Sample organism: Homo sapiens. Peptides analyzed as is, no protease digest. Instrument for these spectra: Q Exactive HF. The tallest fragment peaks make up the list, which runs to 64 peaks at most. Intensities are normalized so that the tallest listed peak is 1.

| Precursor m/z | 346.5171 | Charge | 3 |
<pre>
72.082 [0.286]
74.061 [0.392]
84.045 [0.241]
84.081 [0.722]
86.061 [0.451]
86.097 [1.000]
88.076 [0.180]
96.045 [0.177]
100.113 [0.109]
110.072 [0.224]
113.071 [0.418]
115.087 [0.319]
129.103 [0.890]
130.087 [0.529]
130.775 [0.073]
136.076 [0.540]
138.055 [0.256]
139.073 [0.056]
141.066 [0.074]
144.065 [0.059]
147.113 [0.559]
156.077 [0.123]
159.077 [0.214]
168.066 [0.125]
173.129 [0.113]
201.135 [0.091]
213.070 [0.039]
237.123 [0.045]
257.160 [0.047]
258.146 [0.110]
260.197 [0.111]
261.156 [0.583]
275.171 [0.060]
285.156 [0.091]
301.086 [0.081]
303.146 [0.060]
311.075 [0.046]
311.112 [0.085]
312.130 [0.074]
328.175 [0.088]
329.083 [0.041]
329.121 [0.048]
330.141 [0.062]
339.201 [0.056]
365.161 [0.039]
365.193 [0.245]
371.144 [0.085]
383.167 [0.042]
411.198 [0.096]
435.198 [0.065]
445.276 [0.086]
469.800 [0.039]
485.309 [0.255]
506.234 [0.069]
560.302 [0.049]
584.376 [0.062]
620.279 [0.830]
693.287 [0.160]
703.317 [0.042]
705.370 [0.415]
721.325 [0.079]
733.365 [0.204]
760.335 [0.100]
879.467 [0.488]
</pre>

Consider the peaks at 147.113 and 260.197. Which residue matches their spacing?
Subtraction gives 113.084, which matches the residue mass of leucine or isoleucine (L/I) (113.084).

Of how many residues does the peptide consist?
Residues: 9.

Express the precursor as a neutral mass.
1036.529 Da, found by subtracting 1.00728 from the m/z and multiplying the difference by 3.

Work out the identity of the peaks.
147.113 [y1], 74.061 [y1(2+)], 260.197 [y2], 445.276 [y4], 560.302 [y5], 879.467 [y7], 159.077 [b2], 129.103 [y1-H2O], 130.087 [y1-NH3], 141.066 [b2-H2O], 760.335 [b7-H2O], 435.198 [int. YRD], 506.234 [int. YRDA], 84.081 [imm. K-NH3], 86.097 [imm. L/I], 136.076 [imm. Y]

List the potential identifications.
GTYRDANIK
Reliability: high, 99%